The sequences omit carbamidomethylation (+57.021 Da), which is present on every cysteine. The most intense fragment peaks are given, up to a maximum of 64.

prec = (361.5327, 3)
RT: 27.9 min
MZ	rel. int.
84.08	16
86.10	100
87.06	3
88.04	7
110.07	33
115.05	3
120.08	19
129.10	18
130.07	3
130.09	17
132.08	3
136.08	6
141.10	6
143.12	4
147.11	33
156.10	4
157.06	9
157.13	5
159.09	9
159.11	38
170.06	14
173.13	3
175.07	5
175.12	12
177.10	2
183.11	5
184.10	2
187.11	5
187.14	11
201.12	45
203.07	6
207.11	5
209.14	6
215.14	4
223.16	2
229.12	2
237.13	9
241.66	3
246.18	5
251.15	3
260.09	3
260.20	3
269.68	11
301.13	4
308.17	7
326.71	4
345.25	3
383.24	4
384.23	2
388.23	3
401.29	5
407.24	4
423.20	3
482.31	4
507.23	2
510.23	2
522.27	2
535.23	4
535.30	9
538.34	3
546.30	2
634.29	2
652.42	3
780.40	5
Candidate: DLSDGIHVVK, probability 99%
Modified residues: none | Calculated monoisotopic mass: 1081.5768 Da | Intensity explained: 60% | Source protein: Cytoskeleton-associated protein 4 (CKAP4, Q07065) | Position in protein: 214-223 | Species: Homo sapiens | Observed mass: 1081.576 Da | Stretches of unproven order: D1-L2, G5-I6
Ion assignments: 84.08: imm(K-NH3) | 86.10: imm(L/I) | 88.04: a1 | 110.07: imm(H) | 129.10: y1-H2O | 130.09: y1-NH3 | 147.11: y1 | 173.13: y3(2+) | 175.07: internal SD-CO | 201.12: a2 | 203.07: internal SD | 209.14: internal HV-CO | 223.16: internal IH-CO | 229.12: b2 | 237.13: internal HV | 241.66: y4(2+) | 246.18: y2 | 251.15: internal IH | 260.09: internal SDG | 308.17: internal GIH | 326.71: y6(2+) | 345.25: y3 | 384.23: y7(2+) | 407.24: internal GIHV | 423.20: internal DGIH | 482.31: y4 | 652.42: y6

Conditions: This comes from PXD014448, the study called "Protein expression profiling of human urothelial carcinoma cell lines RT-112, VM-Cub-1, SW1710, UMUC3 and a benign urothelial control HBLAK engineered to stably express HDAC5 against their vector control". In terms of species, the sample is from Homo sapiens. Experimental condition: strain: VM-CUB-1; material: cultured cells; genotype: HDAC5 overexpression (lentiviral); health: urothelial carcinoma; medium: DMEM GlutaMAX with 10% fetal calf serum. Proteins were cut into peptides with trypsin. The spectra come from Q Exactive, and fragmentation was by HCD.